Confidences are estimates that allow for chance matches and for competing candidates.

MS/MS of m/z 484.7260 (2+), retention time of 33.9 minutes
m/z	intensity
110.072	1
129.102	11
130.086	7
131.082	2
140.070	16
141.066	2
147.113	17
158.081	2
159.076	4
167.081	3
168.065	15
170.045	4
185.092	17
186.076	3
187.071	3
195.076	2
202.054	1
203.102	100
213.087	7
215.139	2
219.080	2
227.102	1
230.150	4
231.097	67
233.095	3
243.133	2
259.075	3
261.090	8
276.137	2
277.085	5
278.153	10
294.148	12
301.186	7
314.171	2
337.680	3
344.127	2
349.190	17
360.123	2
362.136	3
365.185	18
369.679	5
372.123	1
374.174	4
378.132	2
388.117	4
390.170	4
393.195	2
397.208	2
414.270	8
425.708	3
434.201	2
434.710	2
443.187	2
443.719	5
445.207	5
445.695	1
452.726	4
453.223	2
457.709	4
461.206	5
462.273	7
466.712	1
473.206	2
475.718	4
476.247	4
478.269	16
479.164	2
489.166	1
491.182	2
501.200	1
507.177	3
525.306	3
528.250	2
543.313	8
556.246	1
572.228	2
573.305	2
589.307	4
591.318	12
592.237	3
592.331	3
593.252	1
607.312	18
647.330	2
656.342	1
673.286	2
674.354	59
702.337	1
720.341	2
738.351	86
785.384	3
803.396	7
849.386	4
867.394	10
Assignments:
129.102: y(1)-H2O
130.086: y(1)-NH3
147.113: y(1)
203.102: a(2)
213.087: b(2)-H2O
215.139: int(EI-CO)
231.097: b(2)
243.133: int(EI)
259.075: int(EM(+15.99)-H2O)
277.085: int(EM(+15.99))
278.153: y(2)
314.171: int(EIA)
337.680: y(6)-CH4SO++
349.190: y(3)
360.123: b(3)-H2O
369.679: y(6)++
378.132: b(3)
390.170: int(M(+15.99)EI)
434.201: y(7)++
452.726: prec-CH4SO++
461.206: int(M(+15.99)EIA)
462.273: y(4)
475.718: prec-H2O++
489.166: b(4)-H2O
507.177: b(4)
573.305: y(5)-H2O
591.318: y(5)
673.286: b(6)-H2O
674.354: y(6)-CH4SO
720.341: y(6)-H2O
738.351: y(6)
803.396: y(7)-CH4SO
849.386: y(7)-H2O
867.394: y(7)
Candidate peptides:
  TEM(+15.99)EIAMK (60%)
  TEMEIAM(+15.99)K (40%)
Too few site-determining ions to place the modification firmly.
Species: Homo sapiens | Observed mass: 967.437 Da

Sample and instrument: Sample: Homo sapiens. The proteins underwent trypsin digestion. Acquired with HCD fragmentation.